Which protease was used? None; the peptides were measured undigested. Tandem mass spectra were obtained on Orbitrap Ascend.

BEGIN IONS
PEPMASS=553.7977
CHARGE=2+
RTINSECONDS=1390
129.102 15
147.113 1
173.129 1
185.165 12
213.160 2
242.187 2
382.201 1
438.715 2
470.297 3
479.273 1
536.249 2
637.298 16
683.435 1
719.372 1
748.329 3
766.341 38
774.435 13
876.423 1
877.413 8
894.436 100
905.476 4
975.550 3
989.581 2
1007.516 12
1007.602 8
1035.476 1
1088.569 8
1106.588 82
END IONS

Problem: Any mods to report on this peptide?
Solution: No, none.

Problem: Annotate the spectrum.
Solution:
536.249	y(4)
637.298	y(5) +T
766.341	y(6) +E
894.436	y(7) +K
1007.516	y(8) +I
213.160	b(2) +VI
470.297	b(4) +KE
479.273	b(8)^2+
748.329	y(6)-H2O
876.423	y(7)-H2O
877.413	y(7)-NH3
438.715	y(7)-H2O^2+
185.165	a(2)
1106.588	p
242.187	internal IK

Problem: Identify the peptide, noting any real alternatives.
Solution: VIKETTREM
Match confidence: 99%
Other candidates: n/a